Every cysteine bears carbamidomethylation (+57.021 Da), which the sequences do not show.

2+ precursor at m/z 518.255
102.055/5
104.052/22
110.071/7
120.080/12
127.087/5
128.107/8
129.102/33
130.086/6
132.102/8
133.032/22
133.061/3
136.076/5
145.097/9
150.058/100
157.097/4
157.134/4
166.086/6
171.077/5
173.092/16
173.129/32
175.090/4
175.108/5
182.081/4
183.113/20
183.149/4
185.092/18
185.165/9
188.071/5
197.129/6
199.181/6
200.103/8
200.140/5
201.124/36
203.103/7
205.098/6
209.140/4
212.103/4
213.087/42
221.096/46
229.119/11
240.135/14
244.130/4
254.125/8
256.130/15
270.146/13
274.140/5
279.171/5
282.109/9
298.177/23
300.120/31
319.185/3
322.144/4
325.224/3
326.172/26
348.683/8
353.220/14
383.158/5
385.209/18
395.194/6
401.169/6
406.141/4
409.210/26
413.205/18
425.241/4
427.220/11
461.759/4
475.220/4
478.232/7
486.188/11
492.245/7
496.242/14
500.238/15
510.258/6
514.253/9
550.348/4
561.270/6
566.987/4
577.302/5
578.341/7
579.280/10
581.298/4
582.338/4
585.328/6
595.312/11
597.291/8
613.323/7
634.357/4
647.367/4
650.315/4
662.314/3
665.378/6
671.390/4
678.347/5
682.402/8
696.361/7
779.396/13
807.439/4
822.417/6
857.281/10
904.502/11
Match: VTSPDITTAM (98%)
Mods: none | Share of listed intensity explained: 42% | Protein's organism: Caenorhabditis elegans
Peak annotations: 104.052 = imm(M), 150.058 = y1, 173.129 = a2, 183.113 = b2-H2O, 201.124 = b2, 221.096 = y2, 256.130 = int TTA-H2O, 270.146 = b3-H2O, 274.140 = int TTA, 282.109 = int SPD-H2O, 300.120 = int SPD, 322.144 = y3, 326.172 = int PDI, 385.209 = b4, 401.169 = int TSPD, 413.205 = int SPDI, 427.220 = int PDIT, 500.238 = b5, 585.328 = a6, 595.312 = b6-H2O, 613.323 = b6, 696.361 = b7-H2O

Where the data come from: Organism(s): Caenorhabditis elegans. The sample: strain: syp-4::ha(ie29); gfp::cosa-1(meIs8); genotype: HA-tagged SYP-4, GFP-tagged COSA-1; material: meiotic nuclei from germline; time: young adult (48 hours after L1); medium: peptone-enriched nematode growth medium with E. coli OP50; treatment: bait: anti-HA antibody (SYP-4::HA); extract: anti-HA immunoprecipitation, in-gel digestion. Proteolysis was carried out with chymotrypsin.